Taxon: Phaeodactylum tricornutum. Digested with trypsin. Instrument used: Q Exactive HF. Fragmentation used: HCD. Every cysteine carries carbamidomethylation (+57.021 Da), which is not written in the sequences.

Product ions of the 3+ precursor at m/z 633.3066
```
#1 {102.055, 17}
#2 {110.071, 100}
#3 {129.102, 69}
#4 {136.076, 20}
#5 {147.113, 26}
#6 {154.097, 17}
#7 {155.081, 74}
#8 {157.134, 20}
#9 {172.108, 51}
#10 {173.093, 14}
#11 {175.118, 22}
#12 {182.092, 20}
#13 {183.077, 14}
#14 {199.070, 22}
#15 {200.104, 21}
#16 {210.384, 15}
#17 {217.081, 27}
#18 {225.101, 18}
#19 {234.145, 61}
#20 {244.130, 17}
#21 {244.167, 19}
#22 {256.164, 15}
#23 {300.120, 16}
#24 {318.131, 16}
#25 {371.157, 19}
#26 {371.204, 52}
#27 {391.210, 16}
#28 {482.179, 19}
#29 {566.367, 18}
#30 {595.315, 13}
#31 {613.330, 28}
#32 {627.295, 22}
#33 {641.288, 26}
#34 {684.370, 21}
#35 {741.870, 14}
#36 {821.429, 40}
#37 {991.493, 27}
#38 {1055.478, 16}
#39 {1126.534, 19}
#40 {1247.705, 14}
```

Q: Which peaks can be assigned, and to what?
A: {"147.11": "y1 +K", "234.15": "y2 +S", "371.20": "y3 +H", "613.33": "y5 +IE", "684.37": "y6 +A", "821.43": "y7 +H", "1126.53": "y10 +ASM[+15.9949]", "741.87": "y14^2", "200.10": "b2 +QA", "129.10": "y1-18", "595.32": "y5-18", "991.49": "y9-64", "182.09": "b2-18", "183.08": "b2-17", "641.29": "b7-18", "172.11": "a2", "155.08": "int. TA-18", "173.09": "int. TA", "199.07": "int. SE-18", "217.08": "int. SE", "244.13": "int. TAA", "256.16": "int. AAL", "300.12": "int. SET-18", "318.13": "int. SET", "102.06": "immonium E", "110.07": "immonium H"}

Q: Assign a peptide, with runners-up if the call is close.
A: QASETAALASM[+15.9949]HAIEHSK - very strong

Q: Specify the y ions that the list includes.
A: y1, y2, y3, y5, y6, y7, y10 and y14.